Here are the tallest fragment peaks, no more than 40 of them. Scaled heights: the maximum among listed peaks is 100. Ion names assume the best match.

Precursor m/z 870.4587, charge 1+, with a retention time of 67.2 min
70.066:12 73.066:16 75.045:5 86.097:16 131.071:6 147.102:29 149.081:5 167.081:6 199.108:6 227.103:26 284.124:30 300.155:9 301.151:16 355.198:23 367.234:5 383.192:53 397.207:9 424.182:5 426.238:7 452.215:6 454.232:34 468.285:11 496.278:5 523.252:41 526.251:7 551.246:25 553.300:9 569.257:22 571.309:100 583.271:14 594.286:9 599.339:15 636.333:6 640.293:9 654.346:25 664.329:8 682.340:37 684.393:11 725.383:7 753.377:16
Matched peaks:
  571.31 y6+
  684.39 y7+ +L
  300.16 b3+ +ADL
  397.21 b4+ +P
  526.25 b5+ +E
  583.27 b6+ +G
  682.34 b7+ +V
  753.38 b8+ +A
  553.30 y6-H2O+
  664.33 b7-H2O+
  654.35 a7+
  725.38 a8+
  284.12 internal PEG
  383.19 internal PEGV
  454.23 internal PEGVA
  70.07 imm P
  86.10 imm L/I
First choice: ADLPEGVAV
P(correct): 75%
Competing matches: GLEPGDIAV - 20%
Neutral mass: 869.451 Da

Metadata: Source organism: Homo sapiens. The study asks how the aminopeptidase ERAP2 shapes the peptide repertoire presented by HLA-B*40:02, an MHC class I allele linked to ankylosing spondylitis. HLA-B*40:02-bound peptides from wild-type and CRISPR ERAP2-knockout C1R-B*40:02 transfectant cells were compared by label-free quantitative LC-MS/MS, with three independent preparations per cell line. Experimental condition: strain: HMy2.C1R transfected with HLA-B*40:02; material: B lymphoblastoid cells; extract: HLA class I-bound peptides (W6/32 immunoaffinity, acid elution). Protease digestion: not performed. Instrument used: Q Exactive. Fragmentation used: HCD.